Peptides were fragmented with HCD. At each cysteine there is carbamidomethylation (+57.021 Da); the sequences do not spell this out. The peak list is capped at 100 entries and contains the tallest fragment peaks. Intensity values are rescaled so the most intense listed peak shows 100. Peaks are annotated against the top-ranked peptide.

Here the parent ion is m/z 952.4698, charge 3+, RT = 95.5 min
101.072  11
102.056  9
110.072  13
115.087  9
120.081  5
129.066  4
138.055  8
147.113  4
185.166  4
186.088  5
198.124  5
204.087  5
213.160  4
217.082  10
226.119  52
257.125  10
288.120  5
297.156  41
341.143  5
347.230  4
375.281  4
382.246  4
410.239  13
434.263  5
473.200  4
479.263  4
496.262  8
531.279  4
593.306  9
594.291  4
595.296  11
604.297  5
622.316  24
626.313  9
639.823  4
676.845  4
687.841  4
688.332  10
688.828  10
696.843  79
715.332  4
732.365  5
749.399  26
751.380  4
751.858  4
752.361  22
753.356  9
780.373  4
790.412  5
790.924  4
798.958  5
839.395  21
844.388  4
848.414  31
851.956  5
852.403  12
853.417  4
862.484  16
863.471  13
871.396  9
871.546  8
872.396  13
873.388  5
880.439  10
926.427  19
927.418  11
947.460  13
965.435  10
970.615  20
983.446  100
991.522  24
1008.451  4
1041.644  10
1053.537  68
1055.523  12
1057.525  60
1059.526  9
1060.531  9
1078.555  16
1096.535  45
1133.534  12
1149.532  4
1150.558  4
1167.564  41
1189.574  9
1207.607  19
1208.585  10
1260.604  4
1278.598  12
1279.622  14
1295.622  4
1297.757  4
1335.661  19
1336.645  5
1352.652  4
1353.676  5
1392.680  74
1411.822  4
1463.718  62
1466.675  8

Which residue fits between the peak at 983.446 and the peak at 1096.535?
Observed difference: 113.089. Matching residue: leucine or isoleucine (L/I). Residue mass: 113.084.

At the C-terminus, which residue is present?
Residue: lysine (K).

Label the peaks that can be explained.
147.113 → y1 +K
347.230 → y3 +SL
434.263 → y4 +S
594.291 → y5 +C
752.361 → y7 +GT
839.395 → y8 +S
926.427 → y9 +S
983.446 → y10 +G
1096.535 → y11 +L
1167.564 → y12 +A
1295.622 → y13 +Q
1392.680 → y14 +P
696.843 → y14 2+
213.160 → b2 +LV
479.263 → b4 +EH
593.306 → b5 +N
297.156 → b5 2+
749.399 → b7 +GV
862.484 → b8 +L
991.522 → b9 +E
496.262 → b9 2+
1078.555 → b10 +S
1207.607 → b11 +E
604.297 → b11 2+
639.823 → b12 2+ +A
1335.661 → b13 +G
1463.718 → b14 +Q
732.365 → b14 2+
880.439 → b17 2+ +PQA
965.435 → y10-H2O
1150.558 → y12-NH3
1278.598 → y13-NH3
687.841 → y14-H2O 2+
688.332 → y14-NH3 2+
751.858 → y15-H2O 2+
780.373 → y16-H2O 2+
1060.531 → b10-H2O
1189.574 → b11-H2O
595.296 → b11-H2O 2+
185.166 → a2
129.066 → internal AG
186.088 → internal GQ
198.124 → internal QP-CO
217.082 → internal ES
226.119 → internal QP
257.125 → internal AGQ
288.120 → internal SEA
410.239 → internal PQAL
101.072 → immonium Q
102.056 → immonium E
110.072 → immonium H
688.828 → y14-NH3 2+ 13C

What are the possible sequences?
LVEHNGVLESEAGQPQALGSSGTCSSLK
Estimated confidence: 99%

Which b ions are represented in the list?
b2, b4, b5, b7, b8, b9, b10, b11, b12, b13, b14 and b17.

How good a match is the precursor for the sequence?
The deviation from the calculated m/z of 952.4662 is +3.8 ppm.